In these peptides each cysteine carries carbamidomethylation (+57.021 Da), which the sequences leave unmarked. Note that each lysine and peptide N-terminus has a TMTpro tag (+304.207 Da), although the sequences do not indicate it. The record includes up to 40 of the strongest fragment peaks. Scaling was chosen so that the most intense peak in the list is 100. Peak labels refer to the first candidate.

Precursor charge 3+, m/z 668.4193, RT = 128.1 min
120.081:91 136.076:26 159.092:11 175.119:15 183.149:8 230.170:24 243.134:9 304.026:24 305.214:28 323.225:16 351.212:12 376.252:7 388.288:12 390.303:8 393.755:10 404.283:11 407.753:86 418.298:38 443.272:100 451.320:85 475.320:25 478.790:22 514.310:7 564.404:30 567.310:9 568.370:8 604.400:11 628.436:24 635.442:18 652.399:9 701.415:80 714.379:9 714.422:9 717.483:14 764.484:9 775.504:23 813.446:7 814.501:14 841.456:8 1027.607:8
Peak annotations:
- 451.320: y1
- 564.404: y2
- 635.442: y3
- 764.484: y4
- 475.320: b2
- 701.415: b4
- 814.501: b5
- 1027.607: b8
- 305.214: cleaved tag
Plausible peptides: {"GLPEIAAAVLEALK": "confident"}
PTMs: only the fixed ones
Chemical formula: C80[13C]14H161N17[15N]4O25
Intensity explained: 31%
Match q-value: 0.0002
From protein: Probable gluconokinase (Idnk, Q32PY9)
Position in protein: 172-185
Precursor neutral mass: 2002.236 Da
Order taken from the database: G1-L2, P3-E4, V9-L10

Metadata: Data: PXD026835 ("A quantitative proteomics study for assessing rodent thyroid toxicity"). The sample material stems from Rattus norvegicus. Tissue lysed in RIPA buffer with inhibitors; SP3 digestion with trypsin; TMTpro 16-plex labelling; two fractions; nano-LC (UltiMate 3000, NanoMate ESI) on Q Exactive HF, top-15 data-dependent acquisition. Conditions of this sample: strain: Wistar (RjHan:WI), male; material: liver; fraction: 1. The digestion used trypsin. Instrument = Q Exactive HF; fragmentation = HCD.